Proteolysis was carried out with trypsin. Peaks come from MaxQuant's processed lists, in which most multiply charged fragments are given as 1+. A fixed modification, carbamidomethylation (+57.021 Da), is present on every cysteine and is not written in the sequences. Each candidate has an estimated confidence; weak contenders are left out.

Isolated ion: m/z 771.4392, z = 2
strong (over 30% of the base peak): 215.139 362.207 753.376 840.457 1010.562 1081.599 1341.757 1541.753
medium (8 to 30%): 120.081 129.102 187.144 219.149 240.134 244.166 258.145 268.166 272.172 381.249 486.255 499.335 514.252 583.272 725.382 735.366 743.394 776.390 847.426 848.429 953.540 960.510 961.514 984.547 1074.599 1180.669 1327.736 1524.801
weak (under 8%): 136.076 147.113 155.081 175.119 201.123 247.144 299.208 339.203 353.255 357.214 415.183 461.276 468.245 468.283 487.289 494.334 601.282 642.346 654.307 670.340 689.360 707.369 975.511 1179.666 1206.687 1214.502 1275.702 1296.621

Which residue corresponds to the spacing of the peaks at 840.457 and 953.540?
With a residue mass of 113.084, leucine or isoleucine (L/I) matches the gap of 113.083.

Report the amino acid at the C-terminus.
Residue: arginine (R).

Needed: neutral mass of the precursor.
It is 1540.864 Da, since (m/z − 1.00728) × 2 gives that value.

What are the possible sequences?
TLFVAGLPEDVKPR
Assignment confidence: secure

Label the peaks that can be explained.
{"immonium F": 120.081, "y1": 175.119, "a2": 187.144, "b2": 215.139, "int FV-CO": 219.149, "int FV": 247.144, "int GLP": 268.166, "y2": 272.172, "int AGLP": 339.203, "b3": 362.207, "b4": 461.276, "y4": 499.335, "y7": 840.457, "y8": 953.540, "y9": 1010.562, "y10": 1081.599, "y11": 1180.669, "y12": 1327.736}

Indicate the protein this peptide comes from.
U2 small nuclear ribonucleoprotein B'' isoform X1 (LOC107797132, A0A1S4AFS6, Nicotiana tabacum), residues 73 to 86.

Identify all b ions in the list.
b2, b3 and b4.

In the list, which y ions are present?
y1, y2, y4, y7, y8, y9, y10, y11 and y12.

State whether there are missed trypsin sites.
Zero missed sites.